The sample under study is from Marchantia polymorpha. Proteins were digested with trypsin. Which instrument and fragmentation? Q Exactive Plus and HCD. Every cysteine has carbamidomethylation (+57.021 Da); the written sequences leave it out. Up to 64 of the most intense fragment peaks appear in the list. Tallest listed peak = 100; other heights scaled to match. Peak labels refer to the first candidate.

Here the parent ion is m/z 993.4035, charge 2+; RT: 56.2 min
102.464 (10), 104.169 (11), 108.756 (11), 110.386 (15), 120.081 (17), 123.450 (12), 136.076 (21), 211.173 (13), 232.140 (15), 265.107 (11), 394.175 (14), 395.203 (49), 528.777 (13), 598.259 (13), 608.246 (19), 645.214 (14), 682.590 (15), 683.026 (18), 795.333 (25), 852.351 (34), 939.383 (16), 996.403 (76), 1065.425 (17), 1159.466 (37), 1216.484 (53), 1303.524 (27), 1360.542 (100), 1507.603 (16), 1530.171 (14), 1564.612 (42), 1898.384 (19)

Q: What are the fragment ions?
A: 120.08 Imm-F; 136.08 Imm-Y; 232.14 y2; 395.20 y3; 608.25 b7-H2O; 795.33 y9; 852.35 y10; 939.38 y11; 996.40 y12; 1159.47 y13; 1216.48 y14; 1303.52 y15; 1360.54 y16; 1507.60 y17; 1564.61 y18

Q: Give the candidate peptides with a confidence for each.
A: GGGSYGFGSGYGSGGGGGGDYGR
Estimated probability: 0.99